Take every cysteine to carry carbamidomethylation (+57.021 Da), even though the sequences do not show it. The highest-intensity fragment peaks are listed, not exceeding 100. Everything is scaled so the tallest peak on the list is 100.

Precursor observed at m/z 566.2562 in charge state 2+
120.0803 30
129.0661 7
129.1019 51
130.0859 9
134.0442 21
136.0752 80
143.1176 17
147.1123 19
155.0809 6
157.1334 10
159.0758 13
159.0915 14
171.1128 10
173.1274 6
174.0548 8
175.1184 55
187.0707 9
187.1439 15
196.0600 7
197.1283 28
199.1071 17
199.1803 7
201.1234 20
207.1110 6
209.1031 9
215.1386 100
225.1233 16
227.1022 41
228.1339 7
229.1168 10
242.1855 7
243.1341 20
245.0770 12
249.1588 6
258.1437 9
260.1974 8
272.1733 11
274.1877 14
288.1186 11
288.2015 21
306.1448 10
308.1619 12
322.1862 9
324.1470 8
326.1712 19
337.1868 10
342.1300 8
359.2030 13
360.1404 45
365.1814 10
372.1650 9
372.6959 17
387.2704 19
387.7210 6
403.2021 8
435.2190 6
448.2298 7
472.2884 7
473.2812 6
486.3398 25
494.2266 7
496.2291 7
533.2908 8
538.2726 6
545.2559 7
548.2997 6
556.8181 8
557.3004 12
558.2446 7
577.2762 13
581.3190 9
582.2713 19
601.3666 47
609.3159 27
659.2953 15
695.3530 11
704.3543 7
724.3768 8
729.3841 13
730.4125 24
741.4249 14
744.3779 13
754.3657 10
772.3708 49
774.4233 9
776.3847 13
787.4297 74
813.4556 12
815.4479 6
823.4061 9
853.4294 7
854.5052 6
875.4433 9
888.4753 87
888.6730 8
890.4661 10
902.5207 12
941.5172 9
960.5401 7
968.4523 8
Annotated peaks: b2 = 215.14, imm Y = 136.08, b6 = 772.37, y3 = 360.14, b2-H2O = 197.13, b5 = 609.32, y1 = 134.04, a2 = 187.14, imm W = 159.09, a6 = 744.38, y2-H2O = 245.08, b6-H2O = 754.37, a5 = 581.32, internal HAY = 372.17, y3-H2O = 342.13, internal TWHA = 496.23, internal WHAY = 558.24, b4 = 538.27, b7(2+) = 435.22
First choice: LTWHAYPED (98%)
Modifications: none; Molecular formula: C53H70N12O16; Calculated monoisotopic mass: 1130.5033 Da; Error: -4.8 ppm; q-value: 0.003; Residues whose order the peaks leave open: L1-T2, W3-H4

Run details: The material is from Cricetulus griseus. Protease for the digest: trypsin. Measured on Orbitrap Eclipse (HCD).